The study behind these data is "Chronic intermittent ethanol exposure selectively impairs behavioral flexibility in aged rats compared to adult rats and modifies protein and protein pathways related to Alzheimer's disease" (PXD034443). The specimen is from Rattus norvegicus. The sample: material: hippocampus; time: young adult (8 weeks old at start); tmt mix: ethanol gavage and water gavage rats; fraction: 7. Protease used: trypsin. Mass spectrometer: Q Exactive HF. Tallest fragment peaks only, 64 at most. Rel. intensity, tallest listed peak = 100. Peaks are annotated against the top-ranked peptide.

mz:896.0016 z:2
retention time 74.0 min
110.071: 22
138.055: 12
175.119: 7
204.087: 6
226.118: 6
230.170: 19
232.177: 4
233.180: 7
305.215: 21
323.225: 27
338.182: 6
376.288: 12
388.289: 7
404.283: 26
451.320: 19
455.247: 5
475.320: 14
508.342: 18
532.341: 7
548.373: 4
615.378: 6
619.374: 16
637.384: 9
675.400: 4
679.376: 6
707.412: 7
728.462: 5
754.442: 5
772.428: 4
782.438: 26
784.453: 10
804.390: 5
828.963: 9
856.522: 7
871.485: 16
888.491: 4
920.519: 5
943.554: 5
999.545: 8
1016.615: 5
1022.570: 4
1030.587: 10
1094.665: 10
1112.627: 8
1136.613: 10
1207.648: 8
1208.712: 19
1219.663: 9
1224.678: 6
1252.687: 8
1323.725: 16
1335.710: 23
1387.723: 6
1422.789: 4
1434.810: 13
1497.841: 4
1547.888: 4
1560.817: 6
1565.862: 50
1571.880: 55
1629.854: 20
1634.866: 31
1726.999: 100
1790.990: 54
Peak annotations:
| m/z | ion |
|---|---|
| 451.320 | y1 |
| 508.342 | y2 |
| 637.384 | y3 |
| 784.453 | y4 |
| 871.485 | y5 |
| 999.545 | y6 |
| 1112.627 | y7 |
| 1387.723 | y10 |
| 404.283 | b1 |
| 475.320 | b2 |
| 532.341 | b3 |
| 679.376 | b4 |
| 920.519 | b6 |
| 619.374 | y3-H2O |
| 1252.687 | y9-CH4SO |
| 1323.725 | y10-CH4SO |
| 615.378 | b4-CH4SO |
| 728.462 | b5-CH4SO |
| 856.522 | b6-CH4SO |
| 943.554 | b7-CH4SO |
| 1136.613 | b8-H2O |
| 1219.663 | b9-CH4SO |
| 376.288 | a1 |
| 1790.990 | precursor |
| 305.215 | intact tag |
Interpretation: [+304.2071]-VAGM[+15.9949]LQSFEGK[+304.2071] [very strong]
Modified residues: a TMTpro tag on the N-terminus, oxidation on M4 and a TMTpro tag on K11
Share of listed intensity explained: 36%
Cleavages seen: 10 of 10
Source protein: NADH-ubiquinone oxidoreductase 75 kDa subunit, mitochondrial (Ndufs1, Q66HF1)
Location: 326-336
Species: Rattus norvegicus